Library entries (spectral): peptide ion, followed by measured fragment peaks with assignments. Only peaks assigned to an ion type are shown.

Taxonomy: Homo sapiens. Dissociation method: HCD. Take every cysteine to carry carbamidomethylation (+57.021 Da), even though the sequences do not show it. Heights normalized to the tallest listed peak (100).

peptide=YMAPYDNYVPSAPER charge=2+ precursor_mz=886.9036
<pre>
136.077 [6.57] (imm. Y)
175.120 [6.10] (y1)
233.130 [7.50] (PY-CO internal)
261.125 [4.24] (PY internal)
267.118 [19.92] (a2)
295.113 [20.18] (b2)
366.150 [5.83] (b3)
376.153 [11.43] (PYD internal)
401.217 [13.02] (y3)
490.197 [4.54] (PYDN internal)
653.262 [8.87] (PYDNY internal)
656.341 [100.00] (y6)
704.335 [21.09] (y12²⁺)
739.853 [9.88] (y13²⁺)
752.331 [8.25] (PYDNYV internal)
755.410 [23.12] (y7)
918.474 [9.91] (y8)
1032.519 [12.09] (y9)
1147.547 [13.32] (y10)
1310.613 [7.30] (y11)
1407.665 [23.00] (y12)
1478.698 [6.21] (y13)
</pre>
Match confidence: confident, 99%

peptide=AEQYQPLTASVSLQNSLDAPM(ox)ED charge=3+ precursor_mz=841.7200
<pre>
134.045 [3.51] (y1)
136.076 [4.17] (imm. Y)
173.128 [3.15] (SL-CO internal)
201.087 [4.30] (b2)
201.124 [3.45] (SL internal)
245.076 [7.11] (y2-H2O)
245.097 [22.17] (PM(ox) internal)
292.129 [3.99] (QY internal)
329.145 [19.89] (b3)
374.138 [20.21] (PM(ox)E internal)
410.121 [3.89] (y3)
443.177 [9.97] (y4-CH4SO)
489.165 [11.40] (y4-H2O)
492.208 [13.10] (b4)
507.176 [100.00] (y4)
578.211 [22.05] (y5)
603.244 [3.54] (b5-NH3)
620.267 [24.51] (b5)
830.409 [8.04] (b7)
931.459 [7.57] (b8)
1002.488 [4.33] (b9)
</pre>
Match confidence: confident, 99%

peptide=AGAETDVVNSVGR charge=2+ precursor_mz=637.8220
<pre>
129.067 [25.46] (b2)
173.093 [7.32] (AE-CO internal)
175.120 [12.04] (y1)
200.104 [33.37] (b3)
201.088 [24.72] (AE internal)
232.141 [17.19] (y2)
258.109 [12.42] (GAE internal)
301.152 [14.45] (a4)
329.147 [13.88] (b4)
331.210 [8.34] (y3)
412.185 [6.03] (b5-H2O)
418.243 [19.98] (y4)
515.259 [8.45] (y5-NH3)
527.210 [7.84] (b6-H2O)
532.287 [67.29] (y5)
545.220 [7.63] (b6)
564.790 [5.69] (y11-H2O²⁺)
573.797 [6.95] (y11²⁺)
614.328 [5.82] (y6-NH3)
626.280 [6.32] (b7-H2O)
628.820 [4.91] (precursor-H2O²⁺)
631.355 [100.00] (y6)
644.291 [7.26] (b7)
730.424 [57.76] (y7)
845.451 [72.90] (y8)
946.499 [96.63] (y9)
1057.540 [11.15] (y10-H2O)
1075.542 [20.59] (y10)
</pre>
Match confidence: confident, 99%

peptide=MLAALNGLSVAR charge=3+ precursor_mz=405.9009
<pre>
157.134 [3.59] (LA-CO internal)
158.093 [3.36] (y1-NH3)
159.114 [7.06] (SV-CO internal)
175.119 [10.38] (y1)
185.129 [5.33] (LA internal)
187.108 [3.31] (SV internal)
217.138 [31.08] (a2)
229.130 [5.63] (y2-NH3)
245.133 [9.64] (b2)
246.157 [15.50] (y2)
256.167 [6.85] (LAA internal)
316.170 [8.88] (b3)
345.226 [14.88] (y3)
359.212 [2.00] (a4)
387.207 [7.93] (b4)
415.231 [3.32] (y4-NH3)
432.258 [100.00] (y4)
472.299 [1.47] (a5)
500.291 [5.06] (b5)
545.342 [5.43] (y5)
602.367 [6.50] (y6)
654.333 [5.40] (b7-NH3)
671.356 [6.94] (b7)
698.397 [4.20] (y7-H2O)
716.406 [1.93] (y7)
811.476 [1.50] (y8-H2O)
</pre>
Match confidence: confident, 99%